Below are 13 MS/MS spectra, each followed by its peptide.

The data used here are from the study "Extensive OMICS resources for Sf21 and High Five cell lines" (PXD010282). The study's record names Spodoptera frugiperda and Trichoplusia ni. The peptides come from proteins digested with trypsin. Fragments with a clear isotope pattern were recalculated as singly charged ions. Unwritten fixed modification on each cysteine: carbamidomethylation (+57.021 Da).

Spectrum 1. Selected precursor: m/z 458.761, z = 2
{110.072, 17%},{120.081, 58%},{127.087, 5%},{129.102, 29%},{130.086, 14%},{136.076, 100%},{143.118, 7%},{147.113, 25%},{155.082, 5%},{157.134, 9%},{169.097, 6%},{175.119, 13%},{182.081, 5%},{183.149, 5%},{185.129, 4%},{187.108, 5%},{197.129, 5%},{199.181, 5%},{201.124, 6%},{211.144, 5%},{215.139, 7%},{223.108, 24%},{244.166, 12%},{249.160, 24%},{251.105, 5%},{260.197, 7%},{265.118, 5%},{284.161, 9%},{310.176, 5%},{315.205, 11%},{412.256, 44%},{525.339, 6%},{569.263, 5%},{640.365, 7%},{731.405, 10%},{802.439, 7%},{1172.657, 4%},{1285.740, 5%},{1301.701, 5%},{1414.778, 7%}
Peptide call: YLDLPPAK (secure)
Chemical formula: C44H69N9O12
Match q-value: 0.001
Observed mass: 915.507 Da
Fragment annotation:
{110.072, 17%} = unknown,{120.081, 58%} = unknown,{127.087, 5%} = unknown,{129.102, 29%} = y1-H2O,{130.086, 14%} = y1-NH3,{136.076, 100%} = Y immonium,{143.118, 7%} = unknown,{147.113, 25%} = y1,{155.082, 5%} = unknown,{157.134, 9%} = unknown,{169.097, 6%} = int(PA),{175.119, 13%} = unknown,{182.081, 5%} = unknown,{183.149, 5%} = int(LP-CO),{185.129, 4%} = unknown,{187.108, 5%} = unknown,{197.129, 5%} = unknown,{199.181, 5%} = unknown,{201.124, 6%} = y2-NH3,{211.144, 5%} = int(LP),{215.139, 7%} = unknown,{223.108, 24%} = unknown,{244.166, 12%} = unknown,{249.160, 24%} = a2,{251.105, 5%} = unknown,{260.197, 7%} = unknown,{265.118, 5%} = unknown,{284.161, 9%} = unknown,{310.176, 5%} = unknown,{315.205, 11%} = y3,{412.256, 44%} = y4,{525.339, 6%} = y5,{569.263, 5%} = unknown,{640.365, 7%} = y6,{731.405, 10%} = unknown,{802.439, 7%} = unknown,{1172.657, 4%} = unknown,{1285.740, 5%} = unknown,{1301.701, 5%} = unknown,{1414.778, 7%} = unknown

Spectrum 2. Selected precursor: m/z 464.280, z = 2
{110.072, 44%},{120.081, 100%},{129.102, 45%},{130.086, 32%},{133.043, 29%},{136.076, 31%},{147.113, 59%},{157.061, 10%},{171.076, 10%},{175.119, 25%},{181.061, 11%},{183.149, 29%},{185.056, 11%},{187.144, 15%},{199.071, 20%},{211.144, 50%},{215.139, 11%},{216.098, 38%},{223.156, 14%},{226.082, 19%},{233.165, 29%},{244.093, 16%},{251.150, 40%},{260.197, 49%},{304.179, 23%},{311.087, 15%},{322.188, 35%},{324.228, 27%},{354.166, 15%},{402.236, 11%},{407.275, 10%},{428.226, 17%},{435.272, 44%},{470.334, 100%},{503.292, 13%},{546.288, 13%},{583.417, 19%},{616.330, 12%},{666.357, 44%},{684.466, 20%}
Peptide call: NETLPIIK (secure)
Chemical formula: C42H74N10O13
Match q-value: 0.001
Observed mass: 926.545 Da
Fragment annotation:
{110.072, 44%} = unknown,{120.081, 100%} = unknown,{129.102, 45%} = y1-H2O,{130.086, 32%} = y1-NH3,{133.043, 29%} = unknown,{136.076, 31%} = unknown,{147.113, 59%} = y1,{157.061, 10%} = unknown,{171.076, 10%} = unknown,{175.119, 25%} = unknown,{181.061, 11%} = unknown,{183.149, 29%} = unknown,{185.056, 11%} = unknown,{187.144, 15%} = unknown,{199.071, 20%} = unknown,{211.144, 50%} = unknown,{215.139, 11%} = unknown,{216.098, 38%} = a2,{223.156, 14%} = unknown,{226.082, 19%} = b2-H2O,{233.165, 29%} = unknown,{244.093, 16%} = b2,{251.150, 40%} = unknown,{260.197, 49%} = y2,{304.179, 23%} = unknown,{311.087, 15%} = unknown,{322.188, 35%} = unknown,{324.228, 27%} = int(LPI),{354.166, 15%} = unknown,{402.236, 11%} = unknown,{407.275, 10%} = unknown,{428.226, 17%} = unknown,{435.272, 44%} = unknown,{470.334, 100%} = y4,{503.292, 13%} = unknown,{546.288, 13%} = unknown,{583.417, 19%} = y5,{616.330, 12%} = unknown,{666.357, 44%} = unknown,{684.466, 20%} = y6

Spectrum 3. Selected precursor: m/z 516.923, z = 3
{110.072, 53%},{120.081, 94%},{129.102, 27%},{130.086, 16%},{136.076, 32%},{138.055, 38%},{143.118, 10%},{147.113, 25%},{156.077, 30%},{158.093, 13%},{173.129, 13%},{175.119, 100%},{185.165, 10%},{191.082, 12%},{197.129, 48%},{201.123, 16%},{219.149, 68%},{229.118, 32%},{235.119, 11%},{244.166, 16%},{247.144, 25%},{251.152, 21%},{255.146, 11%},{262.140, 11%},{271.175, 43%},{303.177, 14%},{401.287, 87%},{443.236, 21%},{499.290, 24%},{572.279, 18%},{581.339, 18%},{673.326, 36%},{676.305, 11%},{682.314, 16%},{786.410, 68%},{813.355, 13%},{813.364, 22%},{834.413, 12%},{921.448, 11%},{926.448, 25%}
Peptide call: (-17.03)-QLNNAVLHNYHDK (probable)
Chemical formula: C68H101N21O21
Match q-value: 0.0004
Observed mass: 1547.747 Da
Fragment annotation:
{110.072, 53%} = H immonium,{120.081, 94%} = unknown,{129.102, 27%} = y1-H2O,{130.086, 16%} = y1-NH3,{136.076, 32%} = Y immonium,{138.055, 38%} = unknown,{143.118, 10%} = unknown,{147.113, 25%} = y1,{156.077, 30%} = unknown,{158.093, 13%} = unknown,{173.129, 13%} = unknown,{175.119, 100%} = unknown,{185.165, 10%} = unknown,{191.082, 12%} = unknown,{197.129, 48%} = a2,{201.123, 16%} = unknown,{219.149, 68%} = unknown,{229.118, 32%} = unknown,{235.119, 11%} = unknown,{244.166, 16%} = unknown,{247.144, 25%} = unknown,{251.152, 21%} = unknown,{255.146, 11%} = unknown,{262.140, 11%} = y2,{271.175, 43%} = unknown,{303.177, 14%} = unknown,{401.287, 87%} = unknown,{443.236, 21%} = unknown,{499.290, 24%} = unknown,{572.279, 18%} = unknown,{581.339, 18%} = unknown,{673.326, 36%} = unknown,{676.305, 11%} = y5,{682.314, 16%} = unknown,{786.410, 68%} = unknown,{813.355, 13%} = unknown,{813.364, 22%} = y6,{834.413, 12%} = unknown,{921.448, 11%} = unknown,{926.448, 25%} = y7

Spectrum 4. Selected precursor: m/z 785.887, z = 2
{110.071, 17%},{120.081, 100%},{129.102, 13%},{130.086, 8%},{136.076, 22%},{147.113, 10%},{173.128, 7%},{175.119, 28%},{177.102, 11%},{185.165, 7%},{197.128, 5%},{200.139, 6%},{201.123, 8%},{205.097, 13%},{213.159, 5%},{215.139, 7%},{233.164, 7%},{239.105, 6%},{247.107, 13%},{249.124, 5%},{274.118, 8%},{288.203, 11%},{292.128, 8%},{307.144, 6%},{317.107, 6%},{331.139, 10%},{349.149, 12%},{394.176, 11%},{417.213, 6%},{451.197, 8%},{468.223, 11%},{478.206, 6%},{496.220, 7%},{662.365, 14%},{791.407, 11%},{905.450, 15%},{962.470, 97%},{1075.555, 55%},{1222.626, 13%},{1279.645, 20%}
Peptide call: SGFGFLGNECTILR (secure)
Chemical formula: C69H107N19O21S
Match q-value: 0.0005
Observed mass: 1569.759 Da
Fragment annotation:
{110.071, 17%} = unknown,{120.081, 100%} = F immonium,{129.102, 13%} = unknown,{130.086, 8%} = unknown,{136.076, 22%} = unknown,{147.113, 10%} = unknown,{173.128, 7%} = unknown,{175.119, 28%} = y1,{177.102, 11%} = int(GF-CO),{185.165, 7%} = unknown,{197.128, 5%} = int(TI-H2O),{200.139, 6%} = unknown,{201.123, 8%} = unknown,{205.097, 13%} = int(GF),{213.159, 5%} = unknown,{215.139, 7%} = int(TI),{233.164, 7%} = unknown,{239.105, 6%} = unknown,{247.107, 13%} = unknown,{249.124, 5%} = unknown,{274.118, 8%} = b3-H2O,{288.203, 11%} = y2,{292.128, 8%} = b3,{307.144, 6%} = unknown,{317.107, 6%} = unknown,{331.139, 10%} = b4-H2O,{349.149, 12%} = b4,{394.176, 11%} = unknown,{417.213, 6%} = unknown,{451.197, 8%} = unknown,{468.223, 11%} = a5,{478.206, 6%} = b5-H2O,{496.220, 7%} = b5,{662.365, 14%} = y5,{791.407, 11%} = y6,{905.450, 15%} = y7,{962.470, 97%} = y8,{1075.555, 55%} = y9,{1222.626, 13%} = y10,{1279.645, 20%} = y11

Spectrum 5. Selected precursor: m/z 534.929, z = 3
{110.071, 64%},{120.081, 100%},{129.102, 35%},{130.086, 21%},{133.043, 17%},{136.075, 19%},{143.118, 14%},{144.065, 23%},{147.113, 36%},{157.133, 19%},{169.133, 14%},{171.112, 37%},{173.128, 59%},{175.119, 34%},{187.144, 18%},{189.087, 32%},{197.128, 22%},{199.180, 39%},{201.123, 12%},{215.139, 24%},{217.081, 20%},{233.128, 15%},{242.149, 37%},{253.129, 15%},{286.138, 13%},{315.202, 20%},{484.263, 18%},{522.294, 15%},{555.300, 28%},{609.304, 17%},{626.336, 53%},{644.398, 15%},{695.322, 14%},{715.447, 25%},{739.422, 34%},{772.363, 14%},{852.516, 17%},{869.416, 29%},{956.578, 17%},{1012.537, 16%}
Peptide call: DTLTCCLLAAATHR (secure)
Chemical formula: C65H111N21O22S2
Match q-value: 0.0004
Observed mass: 1601.765 Da
Fragment annotation:
{110.071, 64%} = H immonium,{120.081, 100%} = unknown,{129.102, 35%} = unknown,{130.086, 21%} = unknown,{133.043, 17%} = C(cam) immonium,{136.075, 19%} = unknown,{143.118, 14%} = unknown,{144.065, 23%} = unknown,{147.113, 36%} = unknown,{157.133, 19%} = unknown,{169.133, 14%} = unknown,{171.112, 37%} = unknown,{173.128, 59%} = unknown,{175.119, 34%} = y1,{187.144, 18%} = unknown,{189.087, 32%} = a2,{197.128, 22%} = unknown,{199.180, 39%} = unknown,{201.123, 12%} = unknown,{215.139, 24%} = unknown,{217.081, 20%} = b2,{233.128, 15%} = unknown,{242.149, 37%} = unknown,{253.129, 15%} = unknown,{286.138, 13%} = unknown,{315.202, 20%} = unknown,{484.263, 18%} = y4,{522.294, 15%} = unknown,{555.300, 28%} = y5,{609.304, 17%} = unknown,{626.336, 53%} = y6,{644.398, 15%} = unknown,{695.322, 14%} = unknown,{715.447, 25%} = unknown,{739.422, 34%} = y7,{772.363, 14%} = unknown,{852.516, 17%} = unknown,{869.416, 29%} = unknown,{956.578, 17%} = unknown,{1012.537, 16%} = y9

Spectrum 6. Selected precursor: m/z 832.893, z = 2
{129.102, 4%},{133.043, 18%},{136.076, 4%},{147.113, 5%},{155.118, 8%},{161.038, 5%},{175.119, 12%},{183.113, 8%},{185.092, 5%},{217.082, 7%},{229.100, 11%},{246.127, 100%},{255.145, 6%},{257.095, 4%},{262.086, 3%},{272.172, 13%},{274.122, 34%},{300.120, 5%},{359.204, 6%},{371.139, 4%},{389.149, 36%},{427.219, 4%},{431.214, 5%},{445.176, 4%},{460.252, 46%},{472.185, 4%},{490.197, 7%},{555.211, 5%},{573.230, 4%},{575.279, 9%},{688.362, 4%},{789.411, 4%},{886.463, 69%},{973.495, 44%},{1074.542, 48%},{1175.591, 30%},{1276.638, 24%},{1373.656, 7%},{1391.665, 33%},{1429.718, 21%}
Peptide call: CLDTTTSPTLDTSPR (secure)
Chemical formula: C67H113N19O28S
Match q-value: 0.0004
Observed mass: 1663.771 Da
Fragment annotation:
{129.102, 4%} = unknown,{133.043, 18%} = a1,{136.076, 4%} = unknown,{147.113, 5%} = unknown,{155.118, 8%} = unknown,{161.038, 5%} = unknown,{175.119, 12%} = y1,{183.113, 8%} = unknown,{185.092, 5%} = int(SP),{217.082, 7%} = int(DT),{229.100, 11%} = unknown,{246.127, 100%} = a2,{255.145, 6%} = y2-NH3,{257.095, 4%} = unknown,{262.086, 3%} = unknown,{272.172, 13%} = y2,{274.122, 34%} = b2,{300.120, 5%} = unknown,{359.204, 6%} = y3,{371.139, 4%} = b3-H2O,{389.149, 36%} = b3,{427.219, 4%} = int(PTLD),{431.214, 5%} = int(LDTT),{445.176, 4%} = unknown,{460.252, 46%} = y4,{472.185, 4%} = b4-H2O,{490.197, 7%} = b4,{555.211, 5%} = unknown,{573.230, 4%} = b5-H2O,{575.279, 9%} = y5,{688.362, 4%} = y6,{789.411, 4%} = y7,{886.463, 69%} = y8,{973.495, 44%} = y9,{1074.542, 48%} = y10,{1175.591, 30%} = y11,{1276.638, 24%} = y12,{1373.656, 7%} = y13-H2O,{1391.665, 33%} = y13,{1429.718, 21%} = unknown

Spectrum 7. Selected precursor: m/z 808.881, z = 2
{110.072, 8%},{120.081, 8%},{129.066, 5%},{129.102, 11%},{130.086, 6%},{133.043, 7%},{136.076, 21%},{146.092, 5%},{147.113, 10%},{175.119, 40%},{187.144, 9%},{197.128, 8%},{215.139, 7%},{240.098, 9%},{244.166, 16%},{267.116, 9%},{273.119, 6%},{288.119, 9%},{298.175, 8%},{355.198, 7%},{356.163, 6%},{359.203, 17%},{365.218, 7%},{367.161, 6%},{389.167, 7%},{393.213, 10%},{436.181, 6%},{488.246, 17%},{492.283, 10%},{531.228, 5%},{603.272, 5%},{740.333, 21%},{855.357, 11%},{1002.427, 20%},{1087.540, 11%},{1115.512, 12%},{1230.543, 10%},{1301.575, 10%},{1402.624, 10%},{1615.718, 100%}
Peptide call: ITTADIFDHDEPSR (secure)
Chemical formula: C69H105N19O26
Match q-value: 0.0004
Observed mass: 1615.747 Da
Fragment annotation:
{110.072, 8%} = H immonium,{120.081, 8%} = F immonium,{129.066, 5%} = unknown,{129.102, 11%} = unknown,{130.086, 6%} = unknown,{133.043, 7%} = unknown,{136.076, 21%} = unknown,{146.092, 5%} = unknown,{147.113, 10%} = unknown,{175.119, 40%} = y1,{187.144, 9%} = a2,{197.128, 8%} = b2-H2O,{215.139, 7%} = b2,{240.098, 9%} = unknown,{244.166, 16%} = unknown,{267.116, 9%} = unknown,{273.119, 6%} = unknown,{288.119, 9%} = int(TAD),{298.175, 8%} = b3-H2O,{355.198, 7%} = unknown,{356.163, 6%} = unknown,{359.203, 17%} = y3,{365.218, 7%} = unknown,{367.161, 6%} = unknown,{389.167, 7%} = int(TTAD),{393.213, 10%} = unknown,{436.181, 6%} = unknown,{488.246, 17%} = y4,{492.283, 10%} = unknown,{531.228, 5%} = unknown,{603.272, 5%} = y5,{740.333, 21%} = y6,{855.357, 11%} = y7,{1002.427, 20%} = y8,{1087.540, 11%} = unknown,{1115.512, 12%} = y9,{1230.543, 10%} = y10,{1301.575, 10%} = y11,{1402.624, 10%} = y12,{1615.718, 100%} = unknown

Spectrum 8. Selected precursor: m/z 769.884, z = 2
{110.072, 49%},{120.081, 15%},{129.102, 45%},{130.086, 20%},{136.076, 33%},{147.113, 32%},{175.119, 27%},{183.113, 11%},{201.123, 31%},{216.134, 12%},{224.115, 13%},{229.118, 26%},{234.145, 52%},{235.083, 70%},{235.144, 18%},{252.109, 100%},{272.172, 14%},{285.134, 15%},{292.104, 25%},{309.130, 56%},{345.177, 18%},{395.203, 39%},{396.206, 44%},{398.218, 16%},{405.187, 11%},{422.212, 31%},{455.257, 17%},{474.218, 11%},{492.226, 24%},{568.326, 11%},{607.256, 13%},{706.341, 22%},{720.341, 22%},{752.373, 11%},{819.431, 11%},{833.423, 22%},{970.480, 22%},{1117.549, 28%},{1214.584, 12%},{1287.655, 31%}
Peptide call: NHGIFHLLDEESK (secure)
Chemical formula: C68H103N19O22
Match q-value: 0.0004
Observed mass: 1537.753 Da
Fragment annotation:
{110.072, 49%} = H immonium,{120.081, 15%} = F immonium,{129.102, 45%} = y1-H2O,{130.086, 20%} = y1-NH3,{136.076, 33%} = unknown,{147.113, 32%} = y1,{175.119, 27%} = unknown,{183.113, 11%} = unknown,{201.123, 31%} = int(LD-CO),{216.134, 12%} = y2-H2O,{224.115, 13%} = a2,{229.118, 26%} = int(LD),{234.145, 52%} = y2,{235.083, 70%} = b2-NH3,{235.144, 18%} = unknown,{252.109, 100%} = b2,{272.172, 14%} = unknown,{285.134, 15%} = int(FH),{292.104, 25%} = b3-NH3,{309.130, 56%} = b3,{345.177, 18%} = y3-H2O,{395.203, 39%} = unknown,{396.206, 44%} = unknown,{398.218, 16%} = int(IFH),{405.187, 11%} = b4-NH3,{422.212, 31%} = b4,{455.257, 17%} = unknown,{474.218, 11%} = y4-H2O,{492.226, 24%} = y4,{568.326, 11%} = unknown,{607.256, 13%} = y5,{706.341, 22%} = b6,{720.341, 22%} = y6,{752.373, 11%} = unknown,{819.431, 11%} = b7,{833.423, 22%} = y7,{970.480, 22%} = y8,{1117.549, 28%} = y9,{1214.584, 12%} = unknown,{1287.655, 31%} = y11

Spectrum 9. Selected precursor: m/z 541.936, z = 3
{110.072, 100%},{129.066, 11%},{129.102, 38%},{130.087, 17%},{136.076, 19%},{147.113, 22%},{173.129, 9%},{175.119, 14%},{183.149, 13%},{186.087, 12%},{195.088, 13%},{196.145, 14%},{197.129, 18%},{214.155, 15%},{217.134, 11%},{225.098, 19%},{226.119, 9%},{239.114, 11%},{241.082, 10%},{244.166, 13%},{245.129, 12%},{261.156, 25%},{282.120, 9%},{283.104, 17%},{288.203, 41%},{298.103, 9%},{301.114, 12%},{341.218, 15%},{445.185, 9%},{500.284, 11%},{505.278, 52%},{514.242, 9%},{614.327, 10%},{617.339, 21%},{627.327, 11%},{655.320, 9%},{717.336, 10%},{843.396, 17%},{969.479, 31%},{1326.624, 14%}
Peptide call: LPSHGYPTEHPFNK (probable)
Chemical formula: C75H106N20O21
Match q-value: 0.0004
Observed mass: 1622.786 Da
Fragment annotation:
{110.072, 100%} = H immonium,{129.066, 11%} = unknown,{129.102, 38%} = y1-H2O,{130.087, 17%} = y1-NH3,{136.076, 19%} = Y immonium,{147.113, 22%} = y1,{173.129, 9%} = unknown,{175.119, 14%} = unknown,{183.149, 13%} = a2,{186.087, 12%} = unknown,{195.088, 13%} = int(HG),{196.145, 14%} = unknown,{197.129, 18%} = unknown,{214.155, 15%} = unknown,{217.134, 11%} = int(PF-CO),{225.098, 19%} = int(SH),{226.119, 9%} = unknown,{239.114, 11%} = unknown,{241.082, 10%} = unknown,{244.166, 13%} = unknown,{245.129, 12%} = int(PF),{261.156, 25%} = y2,{282.120, 9%} = int(SHG),{283.104, 17%} = unknown,{288.203, 41%} = unknown,{298.103, 9%} = unknown,{301.114, 12%} = unknown,{341.218, 15%} = unknown,{445.185, 9%} = int(SHGY),{500.284, 11%} = unknown,{505.278, 52%} = y4,{514.242, 9%} = unknown,{614.327, 10%} = unknown,{617.339, 21%} = unknown,{627.327, 11%} = a6,{655.320, 9%} = b6,{717.336, 10%} = unknown,{843.396, 17%} = unknown,{969.479, 31%} = y8,{1326.624, 14%} = y11

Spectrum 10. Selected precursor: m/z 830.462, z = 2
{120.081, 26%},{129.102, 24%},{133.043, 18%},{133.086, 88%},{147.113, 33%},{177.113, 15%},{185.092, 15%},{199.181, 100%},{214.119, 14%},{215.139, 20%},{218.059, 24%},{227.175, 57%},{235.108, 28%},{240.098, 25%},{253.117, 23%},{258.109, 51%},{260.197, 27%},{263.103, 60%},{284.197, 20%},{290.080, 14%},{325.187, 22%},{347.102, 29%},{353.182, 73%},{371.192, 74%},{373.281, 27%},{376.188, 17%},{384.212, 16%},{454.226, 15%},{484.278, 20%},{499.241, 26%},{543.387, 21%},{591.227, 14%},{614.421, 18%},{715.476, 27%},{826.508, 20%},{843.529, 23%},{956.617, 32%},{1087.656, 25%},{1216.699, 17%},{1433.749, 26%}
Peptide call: ILGCEMIQTAGILLK (secure)
Chemical formula: C73H130N18O21S2
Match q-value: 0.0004
Observed mass: 1658.909 Da
Fragment annotation:
{120.081, 26%} = unknown,{129.102, 24%} = y1-H2O,{133.043, 18%} = C(cam) immonium,{133.086, 88%} = unknown,{147.113, 33%} = y1,{177.113, 15%} = unknown,{185.092, 15%} = unknown,{199.181, 100%} = a2,{214.119, 14%} = unknown,{215.139, 20%} = unknown,{218.059, 24%} = unknown,{227.175, 57%} = b2,{235.108, 28%} = unknown,{240.098, 25%} = unknown,{253.117, 23%} = unknown,{258.109, 51%} = unknown,{260.197, 27%} = y2,{263.103, 60%} = unknown,{284.197, 20%} = b3,{290.080, 14%} = unknown,{325.187, 22%} = unknown,{347.102, 29%} = int(GCE),{353.182, 73%} = unknown,{371.192, 74%} = unknown,{373.281, 27%} = y3,{376.188, 17%} = unknown,{384.212, 16%} = unknown,{454.226, 15%} = unknown,{484.278, 20%} = unknown,{499.241, 26%} = unknown,{543.387, 21%} = y5,{591.227, 14%} = unknown,{614.421, 18%} = y6,{715.476, 27%} = y7,{826.508, 20%} = y8-NH3,{843.529, 23%} = y8,{956.617, 32%} = y9,{1087.656, 25%} = y10,{1216.699, 17%} = y11,{1433.749, 26%} = y13

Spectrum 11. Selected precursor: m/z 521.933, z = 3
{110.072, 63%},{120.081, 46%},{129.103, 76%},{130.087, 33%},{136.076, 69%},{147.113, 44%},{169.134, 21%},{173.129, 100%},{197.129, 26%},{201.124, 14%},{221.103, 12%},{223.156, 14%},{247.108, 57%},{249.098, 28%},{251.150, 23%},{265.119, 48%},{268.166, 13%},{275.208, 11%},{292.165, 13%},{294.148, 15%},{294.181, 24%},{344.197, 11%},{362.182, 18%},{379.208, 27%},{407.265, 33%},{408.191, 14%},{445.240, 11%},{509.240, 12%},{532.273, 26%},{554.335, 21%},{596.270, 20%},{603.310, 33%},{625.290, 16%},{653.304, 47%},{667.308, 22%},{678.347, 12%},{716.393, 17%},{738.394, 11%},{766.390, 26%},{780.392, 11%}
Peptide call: EYLQHLLASTNM(+15.99)K (secure)
Chemical formula: C68H110N18O22S
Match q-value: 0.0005
Observed mass: 1562.777 Da
Fragment annotation:
{110.072, 63%} = H immonium,{120.081, 46%} = unknown,{129.103, 76%} = y1-H2O,{130.087, 33%} = y1-NH3,{136.076, 69%} = Y immonium,{147.113, 44%} = y1,{169.134, 21%} = unknown,{173.129, 100%} = unknown,{197.129, 26%} = unknown,{201.124, 14%} = unknown,{221.103, 12%} = unknown,{223.156, 14%} = unknown,{247.108, 57%} = unknown,{249.098, 28%} = unknown,{251.150, 23%} = unknown,{265.119, 48%} = a2,{268.166, 13%} = unknown,{275.208, 11%} = unknown,{292.165, 13%} = unknown,{294.148, 15%} = y2,{294.181, 24%} = unknown,{344.197, 11%} = unknown,{362.182, 18%} = unknown,{379.208, 27%} = int(LQH),{407.265, 33%} = unknown,{408.191, 14%} = y3,{445.240, 11%} = y4-CH4SO,{509.240, 12%} = y4,{532.273, 26%} = y5-CH4SO,{554.335, 21%} = unknown,{596.270, 20%} = y5,{603.310, 33%} = y6-CH4SO,{625.290, 16%} = unknown,{653.304, 47%} = b5-H2O,{667.308, 22%} = y6,{678.347, 12%} = unknown,{716.393, 17%} = y7-CH4SO,{738.394, 11%} = unknown,{766.390, 26%} = b6-H2O,{780.392, 11%} = y7

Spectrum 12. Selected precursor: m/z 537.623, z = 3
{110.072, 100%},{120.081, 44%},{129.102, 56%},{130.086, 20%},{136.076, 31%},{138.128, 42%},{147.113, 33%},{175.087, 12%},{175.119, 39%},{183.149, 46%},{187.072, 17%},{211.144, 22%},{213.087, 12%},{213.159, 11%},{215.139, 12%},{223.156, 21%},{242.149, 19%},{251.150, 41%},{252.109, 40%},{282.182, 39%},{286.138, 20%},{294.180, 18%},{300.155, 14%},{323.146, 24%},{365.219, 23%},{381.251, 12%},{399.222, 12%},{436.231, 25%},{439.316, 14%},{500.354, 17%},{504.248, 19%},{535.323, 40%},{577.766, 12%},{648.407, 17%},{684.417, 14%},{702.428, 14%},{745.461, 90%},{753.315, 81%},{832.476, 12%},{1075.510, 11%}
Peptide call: HNALSDDIPIAVAFK (secure)
Chemical formula: C73H115N19O22
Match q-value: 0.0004
Observed mass: 1609.847 Da
Fragment annotation:
{110.072, 100%} = H immonium,{120.081, 44%} = F immonium,{129.102, 56%} = y1-H2O,{130.086, 20%} = y1-NH3,{136.076, 31%} = unknown,{138.128, 42%} = unknown,{147.113, 33%} = y1,{175.087, 12%} = unknown,{175.119, 39%} = unknown,{183.149, 46%} = int(IP-CO),{187.072, 17%} = unknown,{211.144, 22%} = int(IP),{213.087, 12%} = unknown,{213.159, 11%} = unknown,{215.139, 12%} = unknown,{223.156, 21%} = unknown,{242.149, 19%} = int(AVA),{251.150, 41%} = unknown,{252.109, 40%} = b2,{282.182, 39%} = int(PIA),{286.138, 20%} = unknown,{294.180, 18%} = y2,{300.155, 14%} = unknown,{323.146, 24%} = b3,{365.219, 23%} = y3,{381.251, 12%} = int(PIAV),{399.222, 12%} = unknown,{436.231, 25%} = b4,{439.316, 14%} = unknown,{500.354, 17%} = unknown,{504.248, 19%} = unknown,{535.323, 40%} = y5,{577.766, 12%} = unknown,{648.407, 17%} = y6,{684.417, 14%} = unknown,{702.428, 14%} = unknown,{745.461, 90%} = y7,{753.315, 81%} = b7,{832.476, 12%} = unknown,{1075.510, 11%} = unknown

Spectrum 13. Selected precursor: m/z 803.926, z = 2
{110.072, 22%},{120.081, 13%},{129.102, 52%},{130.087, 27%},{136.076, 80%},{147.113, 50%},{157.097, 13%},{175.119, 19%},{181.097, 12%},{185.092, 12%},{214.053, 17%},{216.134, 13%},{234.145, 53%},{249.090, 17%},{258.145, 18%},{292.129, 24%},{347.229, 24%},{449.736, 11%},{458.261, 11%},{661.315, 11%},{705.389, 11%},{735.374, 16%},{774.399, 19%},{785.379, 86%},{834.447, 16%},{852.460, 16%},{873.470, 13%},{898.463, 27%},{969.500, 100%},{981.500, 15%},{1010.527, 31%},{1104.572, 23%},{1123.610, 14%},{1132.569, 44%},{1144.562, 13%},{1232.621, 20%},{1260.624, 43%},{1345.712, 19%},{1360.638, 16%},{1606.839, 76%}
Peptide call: RIEAAEDIAYQLSK (secure)
Chemical formula: C70H115N19O24
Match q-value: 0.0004
Observed mass: 1605.837 Da
Fragment annotation:
{110.072, 22%} = unknown,{120.081, 13%} = unknown,{129.102, 52%} = y1-H2O,{130.087, 27%} = y1-NH3,{136.076, 80%} = Y immonium,{147.113, 50%} = y1,{157.097, 13%} = unknown,{175.119, 19%} = unknown,{181.097, 12%} = unknown,{185.092, 12%} = unknown,{214.053, 17%} = unknown,{216.134, 13%} = y2-H2O,{234.145, 53%} = y2,{249.090, 17%} = unknown,{258.145, 18%} = unknown,{292.129, 24%} = int(YQ),{347.229, 24%} = y3,{449.736, 11%} = b8 2+,{458.261, 11%} = y4-NH3,{661.315, 11%} = unknown,{705.389, 11%} = unknown,{735.374, 16%} = unknown,{774.399, 19%} = unknown,{785.379, 86%} = b7,{834.447, 16%} = unknown,{852.460, 16%} = unknown,{873.470, 13%} = unknown,{898.463, 27%} = b8,{969.500, 100%} = b9,{981.500, 15%} = unknown,{1010.527, 31%} = unknown,{1104.572, 23%} = a10,{1123.610, 14%} = unknown,{1132.569, 44%} = b10,{1144.562, 13%} = unknown,{1232.621, 20%} = a11,{1260.624, 43%} = b11,{1345.712, 19%} = unknown,{1360.638, 16%} = unknown,{1606.839, 76%} = p